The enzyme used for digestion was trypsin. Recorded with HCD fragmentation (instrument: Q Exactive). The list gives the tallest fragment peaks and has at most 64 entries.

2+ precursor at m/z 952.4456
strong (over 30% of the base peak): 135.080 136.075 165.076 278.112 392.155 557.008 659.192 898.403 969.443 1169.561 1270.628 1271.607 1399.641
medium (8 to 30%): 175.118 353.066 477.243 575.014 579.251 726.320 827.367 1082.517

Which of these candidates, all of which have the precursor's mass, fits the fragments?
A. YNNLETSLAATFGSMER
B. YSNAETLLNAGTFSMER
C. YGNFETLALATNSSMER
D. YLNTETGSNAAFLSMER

YNNLETSLAATFGSMER (A). Matched ions (b and y): 11 for A, 3 for B, 1 for C and 1 for D.

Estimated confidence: confident
Assigned peaks:
- y1 +R, 175.12
- y5, 579.25
- y6 +F, 726.32
- y7 +T, 827.37
- y8 +A, 898.40
- y9 +A, 969.44
- y10 +L, 1082.52
- y11 +S, 1169.56
- y13 +ET, 1399.64
- b2 +YN, 278.11
- b3 +N, 392.16
- Imm-Y, 136.08